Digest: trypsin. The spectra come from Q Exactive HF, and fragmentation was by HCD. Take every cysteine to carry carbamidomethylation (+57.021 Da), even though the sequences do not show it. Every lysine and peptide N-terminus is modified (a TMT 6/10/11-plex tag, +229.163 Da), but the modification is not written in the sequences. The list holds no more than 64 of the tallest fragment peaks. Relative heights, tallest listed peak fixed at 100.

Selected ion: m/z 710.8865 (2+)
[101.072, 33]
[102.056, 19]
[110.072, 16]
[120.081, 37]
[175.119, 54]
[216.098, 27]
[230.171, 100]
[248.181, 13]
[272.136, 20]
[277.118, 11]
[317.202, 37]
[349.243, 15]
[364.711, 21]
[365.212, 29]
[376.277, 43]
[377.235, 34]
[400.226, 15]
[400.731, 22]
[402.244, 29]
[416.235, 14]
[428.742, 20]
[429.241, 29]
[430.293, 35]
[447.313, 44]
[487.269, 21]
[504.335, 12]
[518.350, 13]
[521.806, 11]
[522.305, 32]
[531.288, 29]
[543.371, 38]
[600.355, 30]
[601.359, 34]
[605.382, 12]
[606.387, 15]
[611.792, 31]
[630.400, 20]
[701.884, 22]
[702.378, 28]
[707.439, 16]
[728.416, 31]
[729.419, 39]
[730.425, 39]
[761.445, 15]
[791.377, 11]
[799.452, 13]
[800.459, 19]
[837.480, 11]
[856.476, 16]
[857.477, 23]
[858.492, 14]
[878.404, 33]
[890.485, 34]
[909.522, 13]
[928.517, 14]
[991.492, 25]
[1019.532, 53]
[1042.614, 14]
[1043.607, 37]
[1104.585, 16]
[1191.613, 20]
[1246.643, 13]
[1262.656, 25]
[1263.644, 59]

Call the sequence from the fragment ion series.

The precursor's neutral mass is 1419.758 Da, given m/z 710.8865 and charge 2+.

We read the y series from the C-terminus, starting from water plus a proton (19.018):
y1 175.119: +156.101 = R
y3 402.244: +227.125 = a mass that would fit A + R, or L/I + N, or Q + V
y4 531.288: +129.044 = E
y6 791.377: +260.089 = a mass that would fit E + M
y7 878.404: +87.027 = S
y8 991.492: +113.088 = L/I
y9 1104.585: +113.093 = L/I
Last y ion to MH+: 316.18 = S with the terminal +229.16

Take a proton (1.007) as the start and read the b series from the N-terminus:
b1 317.202: +316.195 = S with the terminal +229.16
b2 430.293: +113.091 = L/I
b3 543.371: +113.078 = L/I
b4 630.400: +87.029 = S
b5 761.445: +131.045 = M
b6 890.485: +129.040 = E
b7 1019.532: +129.047 = E
b9 1246.643: +227.111 = a mass that would fit L/I + N, or Q + V
From the final b ion to the full peptide (MH+, water subtracted): 156.11 = R

Reading, N- to C-terminus: SLLSMEE[227.111 Da]R (unresolved stretches are given as masses). Leu and Ile weigh the same, so both are written L.

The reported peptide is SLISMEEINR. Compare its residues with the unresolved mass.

227.111 = IN (calculated 227.127)
Peptide mass: 1419.759 Da (calculated).

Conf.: 0.99
Peak assignments:
175.119: y1
402.244: y3
531.288: y4
791.377: y6
878.404: y7
991.492: y8
1104.585: y9
317.202: b1
430.293: b2
543.371: b3
630.400: b4
761.445: b5
890.485: b6
1019.532: b7
1246.643: b9
272.136: y2-NH3
701.884: precursor-H2O(2+)
702.378: precursor-NH3(2+)
102.056: immonium E
230.171: cleaved tag